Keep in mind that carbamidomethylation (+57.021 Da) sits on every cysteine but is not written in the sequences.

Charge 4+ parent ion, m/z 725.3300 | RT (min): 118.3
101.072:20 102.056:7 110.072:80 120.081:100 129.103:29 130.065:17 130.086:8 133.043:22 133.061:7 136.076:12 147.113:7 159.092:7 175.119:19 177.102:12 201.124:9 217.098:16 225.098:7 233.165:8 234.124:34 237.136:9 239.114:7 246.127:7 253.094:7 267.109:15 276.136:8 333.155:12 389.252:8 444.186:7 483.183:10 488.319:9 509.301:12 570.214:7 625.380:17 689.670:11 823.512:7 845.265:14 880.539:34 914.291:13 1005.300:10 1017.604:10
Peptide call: N[Deamidated]FQDFDCQEHDIETTHGVVHVTIR
Match confidence: low, 40%
Could also be: NFQDFDCQ[Deamidated]EHDIETTHGVVHVTIR, very low, 20%; NFQ[Deamidated]DFDCQEHDIETTHGVVHVTIR, very low, 20%; NFQDFDCQEHDIETTHGVVHVTIR via the M+1 peak, very low, 10%
Source protein: Protein NDRG3 (NDRG3, Q9UGV2); Organism: Homo sapiens; Neutral mass: 2897.291 Da
Ions assigned, taking the likeliest candidate: immonium Q = 101.072, immonium E = 102.056, immonium H = 110.072, immonium F = 120.081, immonium C(cam) = 133.043, y1 = 175.119, internal-VT = 201.124, internal-HD-CO = 225.098, internal-VH = 237.136, internal-TH = 239.114, internal-HD = 253.094, internal-EH = 267.109, internal-FQ = 276.136, y3 = 389.252, y4 = 488.319, y9++ = 509.301, y5 = 625.380, y7 = 823.512, y8 = 880.539, y9 = 1017.604

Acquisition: The sample comes from Homo sapiens. Sample conditions: material: peripheral blood mononuclear cells; treatment: inflammatory stimulation; extract: cytoplasmic protein fraction; method: Q Exactive, shotgun LC-MS/MS. Proteins were digested with trypsin. Fragmentation: HCD.